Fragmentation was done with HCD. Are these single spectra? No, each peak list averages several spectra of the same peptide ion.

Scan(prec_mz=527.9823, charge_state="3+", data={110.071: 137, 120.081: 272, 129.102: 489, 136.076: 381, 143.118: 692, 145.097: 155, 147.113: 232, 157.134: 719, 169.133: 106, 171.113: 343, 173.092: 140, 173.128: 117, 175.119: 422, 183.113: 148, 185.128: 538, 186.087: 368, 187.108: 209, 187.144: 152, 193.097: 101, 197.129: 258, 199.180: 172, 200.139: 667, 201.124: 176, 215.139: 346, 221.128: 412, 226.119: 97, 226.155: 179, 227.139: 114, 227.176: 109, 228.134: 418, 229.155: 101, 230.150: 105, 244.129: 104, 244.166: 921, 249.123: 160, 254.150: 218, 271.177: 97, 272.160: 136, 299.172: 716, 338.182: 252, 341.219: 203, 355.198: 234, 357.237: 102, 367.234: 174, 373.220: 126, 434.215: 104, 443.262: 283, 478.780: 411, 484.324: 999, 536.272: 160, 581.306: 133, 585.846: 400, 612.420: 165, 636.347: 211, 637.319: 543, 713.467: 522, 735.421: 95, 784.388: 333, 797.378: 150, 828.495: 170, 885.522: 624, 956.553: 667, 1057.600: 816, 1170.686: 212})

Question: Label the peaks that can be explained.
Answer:
  175.119 y1 +R
  484.324 y4 +PVL
  612.420 y5 +K
  713.467 y6 +T
  357.237 y6^2+
  828.495 y7 +D
  885.522 y8 +G
  443.262 y8^2+
  956.553 y9 +A
  478.780 y9^2+
  1057.600 y10 +T
  1170.686 y11 +L
  585.846 y11^2+
  185.128 b2 +LA
  299.172 b3 +N
  157.134 a2
  271.177 a3
  145.097 TA-CO internal
  169.133 PV-CO internal
  173.092 TA internal
  186.087 AN internal
  187.144 LT-CO internal
  197.129 PV internal
  199.180 LL-CO internal
  200.139 NL-CO internal
  215.139 LT internal
  226.155 KP internal
  227.176 LL internal
  228.134 NL internal
  230.150 TK internal
  341.219 NLL internal

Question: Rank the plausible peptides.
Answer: LANLLTAGDTKPVLR
Confidence: 0.99

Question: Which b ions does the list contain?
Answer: b2 and b3.

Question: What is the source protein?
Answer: Respiratory nitrate reductase 1 beta chain (narH, P11349), residues 390 to 404.

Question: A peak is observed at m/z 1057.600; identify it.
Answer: m/z 1057.600 is labelled y10, which refers to the last 10 residues (TAGDTKPVLR), charge 1+.